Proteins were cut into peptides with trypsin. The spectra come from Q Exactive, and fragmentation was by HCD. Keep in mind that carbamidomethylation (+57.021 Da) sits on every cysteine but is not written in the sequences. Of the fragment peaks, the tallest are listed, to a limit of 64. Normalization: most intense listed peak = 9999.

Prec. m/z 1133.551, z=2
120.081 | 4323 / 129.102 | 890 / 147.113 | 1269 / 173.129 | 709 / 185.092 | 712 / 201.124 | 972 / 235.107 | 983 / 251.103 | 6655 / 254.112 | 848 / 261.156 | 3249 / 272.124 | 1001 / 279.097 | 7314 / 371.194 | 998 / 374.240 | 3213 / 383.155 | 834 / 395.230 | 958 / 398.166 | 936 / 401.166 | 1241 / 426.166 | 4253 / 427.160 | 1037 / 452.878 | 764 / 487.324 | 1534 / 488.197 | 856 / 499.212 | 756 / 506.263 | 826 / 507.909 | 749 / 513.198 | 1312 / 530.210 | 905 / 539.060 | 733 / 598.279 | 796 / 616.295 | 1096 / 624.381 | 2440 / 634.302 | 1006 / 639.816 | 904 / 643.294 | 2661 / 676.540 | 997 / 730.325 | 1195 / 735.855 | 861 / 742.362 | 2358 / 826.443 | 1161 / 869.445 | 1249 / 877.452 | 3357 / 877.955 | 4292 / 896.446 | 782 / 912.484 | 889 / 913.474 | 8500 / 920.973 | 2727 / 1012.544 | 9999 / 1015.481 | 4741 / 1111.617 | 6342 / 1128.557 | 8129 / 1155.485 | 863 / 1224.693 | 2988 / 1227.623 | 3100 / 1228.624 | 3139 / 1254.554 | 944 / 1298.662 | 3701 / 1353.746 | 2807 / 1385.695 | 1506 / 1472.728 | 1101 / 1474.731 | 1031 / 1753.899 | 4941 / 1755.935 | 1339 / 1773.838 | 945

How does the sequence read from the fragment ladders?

The precursor at m/z 1133.551 with charge 2+ has a neutral mass of 2265.087 Da.

The y series is read from the C-terminus and starts from water plus a proton (19.018):
y1 147.113: +128.095 = K
y2 261.156: +114.043 = N
y3 374.240: +113.084 = L/I
y4 487.324: +113.084 = L/I
y5 624.381: +137.057 = H
y7 826.443: +202.062 = a gap consistent with A + M, or D + S
y8 913.474: +87.031 = S
y9 1012.544: +99.070 = V
y10 1111.617: +99.073 = V
y11 1224.693: +113.076 = L/I
y12 1353.746: +129.053 = E
y? 1753.899: +400.153 = a gap, not read here
MH+ minus the last y ion: 512.20 = a gap, not read here

In the b series, reading runs from the N-terminus and begins at a proton (1.007):
b2 279.097: +278.090 = a gap consistent with D + Y, or F + M, or M + M(+15.99)
b3 426.166: +147.069 = F
b4 513.198: +87.032 = S
b? 1155.485: +642.287 = a gap, not read here
b? 1254.554: +99.069 = V

These steps get as far as <gap 278.090>FS<gap 400.153>ELVVS<gap 202.062>HLLNK, leaving the gaps open. L stands for leucine or isoleucine, which have the same mass.

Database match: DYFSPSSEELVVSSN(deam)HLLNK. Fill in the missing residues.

DY accounts for the 278.090 gap (calc. 278.090).
PSSE accounts for the 400.153 gap (calc. 400.159).
SN(deam) accounts for the 202.062 gap (calc. 202.059).
Its calculated mass is 2265.080 Da, and the precursor gives 2265.087.

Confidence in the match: almost certain
Identified fragments: [(147.113, "y1+"), (261.156, "y2+"), (374.240, "y3+"), (487.324, "y4+"), (624.381, "y5+"), (826.443, "y7+"), (913.474, "y8+"), (1012.544, "y9+"), (1111.617, "y10+"), (1224.693, "y11+"), (1353.746, "y12+"), (1753.899, "y16+"), (877.452, "y16++"), (920.973, "y17++"), (279.097, "b2+"), (426.166, "b3+"), (513.198, "b4+"), (1155.485, "b10+"), (1254.554, "b11+"), (129.102, "y1-H2O+"), (896.446, "y8-NH3+"), (251.103, "a2+"), (185.092, "int. SP"), (235.107, "int. FS"), (254.112, "int. SPS-H2O"), (272.124, "int. SPS"), (401.166, "int. PSSE"), (427.160, "int. SSN(deam)H"), (530.210, "int. PSSEE"), (643.294, "int. PSSEEL"), (120.081, "immonium F"), (877.955, "y16++ iso1")]